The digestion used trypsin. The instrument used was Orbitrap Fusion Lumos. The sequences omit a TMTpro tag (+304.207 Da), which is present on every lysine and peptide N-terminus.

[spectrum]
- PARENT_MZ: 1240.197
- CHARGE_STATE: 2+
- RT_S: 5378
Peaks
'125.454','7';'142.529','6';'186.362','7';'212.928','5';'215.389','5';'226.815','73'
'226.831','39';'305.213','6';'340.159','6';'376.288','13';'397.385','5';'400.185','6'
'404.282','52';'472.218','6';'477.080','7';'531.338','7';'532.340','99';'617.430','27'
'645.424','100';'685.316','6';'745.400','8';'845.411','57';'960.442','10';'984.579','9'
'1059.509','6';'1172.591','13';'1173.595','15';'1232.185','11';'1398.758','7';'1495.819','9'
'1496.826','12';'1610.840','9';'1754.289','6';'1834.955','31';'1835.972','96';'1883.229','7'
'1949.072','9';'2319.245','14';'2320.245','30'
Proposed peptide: VQIPQNPLILVDGSSYLYR, 0.99
Elemental formula: C108[13C]7H184N26[15N]2O32
Calculated mass: 2478.3807 Da
Stretches of unproven order: P4-N6, G13-R19
Labelled peaks: [(845.411, "y7"), (960.442, "y8 +D"), (1059.509, "y9 +V"), (1172.591, "y10 +L"), (1398.758, "y12 +LI"), (1495.819, "y13 +P"), (1834.955, "y16 +PQN"), (404.282, "b1 +V"), (532.340, "b2 +Q"), (645.424, "b3 +I"), (984.579, "b6 +PQN"), (376.288, "a1"), (617.430, "a3"), (340.159, "int(PQN)"), (305.213, "intact tag"), (1173.595, "y10 M+1"), (1496.826, "y13 M+1")]